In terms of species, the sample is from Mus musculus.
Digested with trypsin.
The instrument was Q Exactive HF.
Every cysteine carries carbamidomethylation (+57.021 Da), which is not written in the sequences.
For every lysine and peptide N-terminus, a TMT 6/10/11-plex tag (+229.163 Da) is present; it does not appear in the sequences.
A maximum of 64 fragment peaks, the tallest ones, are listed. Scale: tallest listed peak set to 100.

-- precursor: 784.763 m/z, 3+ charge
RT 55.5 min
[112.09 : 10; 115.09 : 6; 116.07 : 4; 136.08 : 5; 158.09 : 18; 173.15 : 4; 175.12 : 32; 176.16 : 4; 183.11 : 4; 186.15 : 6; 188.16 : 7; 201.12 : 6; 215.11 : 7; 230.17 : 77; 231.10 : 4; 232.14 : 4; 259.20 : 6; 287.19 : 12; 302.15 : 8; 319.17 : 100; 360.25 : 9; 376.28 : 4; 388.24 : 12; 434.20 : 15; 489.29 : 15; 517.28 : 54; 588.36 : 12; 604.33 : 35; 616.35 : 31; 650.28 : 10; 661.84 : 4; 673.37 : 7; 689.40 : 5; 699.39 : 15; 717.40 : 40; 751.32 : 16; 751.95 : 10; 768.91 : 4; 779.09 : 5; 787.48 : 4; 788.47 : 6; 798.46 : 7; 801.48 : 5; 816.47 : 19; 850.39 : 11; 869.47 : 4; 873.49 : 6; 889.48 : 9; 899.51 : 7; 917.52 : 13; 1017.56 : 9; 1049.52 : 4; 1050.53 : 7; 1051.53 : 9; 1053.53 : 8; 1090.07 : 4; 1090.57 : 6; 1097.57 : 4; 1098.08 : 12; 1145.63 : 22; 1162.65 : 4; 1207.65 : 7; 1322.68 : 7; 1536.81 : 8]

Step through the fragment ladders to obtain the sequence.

Taking the precursor at m/z 784.763 with its charge of 3+, we get a neutral mass of 2351.267 Da.

y fragments, read from the C-terminus, starting with one water and one proton (19.018):
y1 175.12: +156.10 = R
y2 232.14: +57.02 = G
y3 319.17: +87.03 = S
y4 434.20: +115.03 = D
y6 650.28: +216.08 = a gap that fits D + T, or E + S (order open)
y7 751.32: +101.04 = T
y8 850.39: +99.07 = V
y9 1207.65: +357.26 = K(+229.16)
y10 1322.68: +115.03 = D
y12 1536.81: +214.13 = a gap that fits L/I + T (order open)
Between the last y ion and the whole peptide (MH+): 815.46 = a gap of unknown composition

The b ions, taken from the N-terminus, build up from a proton (1.007):
b1 287.19: +286.18 = G with the terminal +229.16
b2 388.24: +101.05 = T
b3 517.28: +129.04 = E
b4 616.35: +99.07 = V
b5 717.40: +101.05 = T
b6 816.47: +99.07 = V
b7 917.52: +101.05 = T
b9 1145.63: +228.11 = a gap that fits D + L/I, or E + V, or M + P (order open)

From b 917.52, y 1322.68 and the neutral mass: 113.08 = L/I

Partial sequence: GTEVTVTLDKVT<gap 216.08>DSGR. Mass does not tell L from I, so L stands for either.

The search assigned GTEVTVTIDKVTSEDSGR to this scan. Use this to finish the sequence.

The gap of 216.08 is SE, calculated 216.075.
Calculated mass 2351.259 Da; observed 2351.267 Da.

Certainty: 99%
Fragment annotation: 112.09 = immonium R-NH3; 158.09 = y1-NH3; 175.12 = y1; 183.11 = VT-H2O internal; 201.12 = VT internal; 215.11 = y2-NH3; 230.17 = tag ion; 231.10 = TE internal; 232.14 = y2; 259.20 = a1; 287.19 = b1; 302.15 = y3-NH3; 319.17 = y3; 360.25 = a2; 388.24 = b2; 434.20 = y4; 489.29 = a3; 517.28 = b3; 588.36 = a4; 604.33 = y9 2+; 616.35 = b4; 650.28 = y6; 661.84 = y10 2+; 689.40 = a5; 699.39 = b5-H2O; 717.40 = b5; 751.32 = y7; 751.95 = b10 2+; 768.91 = y12 2+; 779.09 = precursor-NH3 3+; 788.47 = a6; 798.46 = b6-H2O; 801.48 = b11 2+; 816.47 = b6; 850.39 = y8; 899.51 = b7-H2O; 917.52 = b7; 1017.56 = b15 2+; 1145.63 = b9; 1207.65 = y9; 1322.68 = y10; 1536.81 = y12